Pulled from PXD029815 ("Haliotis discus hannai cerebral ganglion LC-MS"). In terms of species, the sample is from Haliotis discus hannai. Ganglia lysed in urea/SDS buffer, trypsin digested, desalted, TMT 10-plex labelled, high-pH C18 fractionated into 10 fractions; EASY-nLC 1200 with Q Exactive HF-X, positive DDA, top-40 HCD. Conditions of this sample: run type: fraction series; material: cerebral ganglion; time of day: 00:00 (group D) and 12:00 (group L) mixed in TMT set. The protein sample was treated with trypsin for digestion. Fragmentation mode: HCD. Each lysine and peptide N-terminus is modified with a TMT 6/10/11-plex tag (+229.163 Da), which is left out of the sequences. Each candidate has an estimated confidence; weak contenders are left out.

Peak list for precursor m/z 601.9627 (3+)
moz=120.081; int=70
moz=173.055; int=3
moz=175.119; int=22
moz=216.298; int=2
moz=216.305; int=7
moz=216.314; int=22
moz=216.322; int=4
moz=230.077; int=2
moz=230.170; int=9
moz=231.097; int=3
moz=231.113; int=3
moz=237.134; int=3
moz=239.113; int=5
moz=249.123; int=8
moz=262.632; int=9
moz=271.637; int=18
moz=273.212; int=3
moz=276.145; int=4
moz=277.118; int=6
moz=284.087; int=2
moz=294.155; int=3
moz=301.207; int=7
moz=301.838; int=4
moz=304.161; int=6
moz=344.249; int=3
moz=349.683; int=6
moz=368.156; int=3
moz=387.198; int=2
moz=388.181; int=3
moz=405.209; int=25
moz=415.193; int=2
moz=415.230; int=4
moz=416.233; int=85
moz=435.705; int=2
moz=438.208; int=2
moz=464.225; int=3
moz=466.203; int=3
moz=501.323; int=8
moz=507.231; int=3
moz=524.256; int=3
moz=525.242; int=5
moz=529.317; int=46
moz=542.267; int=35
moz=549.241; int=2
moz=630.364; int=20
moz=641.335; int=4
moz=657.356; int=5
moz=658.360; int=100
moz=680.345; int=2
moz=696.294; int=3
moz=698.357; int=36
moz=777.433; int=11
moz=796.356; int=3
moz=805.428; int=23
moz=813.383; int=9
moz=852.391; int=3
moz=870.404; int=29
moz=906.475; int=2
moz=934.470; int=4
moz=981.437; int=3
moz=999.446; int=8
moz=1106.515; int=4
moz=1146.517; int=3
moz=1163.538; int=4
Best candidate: ADIEFEGDGVHTER
Posterior probability: 99%
Not ruled out: none found
Chemical formula: C74[13C]4H119N20[15N]O28 | Calculated mass: 1802.8638 Da | Mass error: +1.4 ppm | Matched intensity: 89% | Bond coverage: 13 of 13 | Source protein: Hemocyanin type 1 (A0A7R6RYX0) | Protein positions: 1809-1822 | Order not fixed by the main ion series: none
Fragment matches: 175.12 (y1); 304.16 (y2); 405.21 (y3); 542.27 (y4); 271.64 (y4(2+)); 641.34 (y5); 698.36 (y6); 349.68 (y6(2+)); 813.38 (y7); 870.40 (y8); 435.71 (y8(2+)); 999.45 (y9); 1146.52 (y10); 301.21 (b1); 416.23 (b2); 529.32 (b3); 658.36 (b4); 805.43 (b5); 934.47 (b6); 1106.52 (b8); 1163.54 (b9); 387.20 (y3-18); 388.18 (y3-17); 524.26 (y4-18); 525.24 (y4-17); 262.63 (y4-18(2+)); 680.35 (y6-18); 796.36 (y7-17); 852.39 (y8-18); 981.44 (y9-18); 273.21 (a1); 501.32 (a3); 630.36 (a4); 777.43 (a5); 906.48 (a6); 173.06 (int GD); 230.08 (int GDG); 231.10 (int TE); 237.13 (int VH); 239.11 (int HT); 249.12 (int EF-28); 277.12 (int EF); 294.16 (int GVH); 368.16 (int HTE); 120.08 (imm F); 230.17 (tag ion)